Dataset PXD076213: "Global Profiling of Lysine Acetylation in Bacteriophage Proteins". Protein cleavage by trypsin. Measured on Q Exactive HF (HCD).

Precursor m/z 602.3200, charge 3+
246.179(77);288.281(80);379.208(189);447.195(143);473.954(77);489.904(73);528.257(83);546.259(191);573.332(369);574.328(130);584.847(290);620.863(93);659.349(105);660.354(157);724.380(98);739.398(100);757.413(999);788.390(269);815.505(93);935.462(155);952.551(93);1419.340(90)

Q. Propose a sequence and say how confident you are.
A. M[Oxidation]LDAVIEFLPSPTEVK
ID confidence: high
Close rivals: none

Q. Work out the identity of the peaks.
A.
757.41 → y(7)
573.33 → y(5)
788.39 → b(7)
546.26 → b(5)
379.21 → y(7)^2
660.35 → y(6)
935.46 → b(8)
447.20 → b(4)
659.35 → b(6)
739.40 → y(7)-H2O
528.26 → b(5)-H2O
246.18 → y(2)

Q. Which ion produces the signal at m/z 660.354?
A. It is y(6) at m/z 660.354: the last 6 residues (SPTEVK), charge 1+.

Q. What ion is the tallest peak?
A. It is y(7) at m/z 757.413: the last 7 residues (PSPTEVK), charge 1+.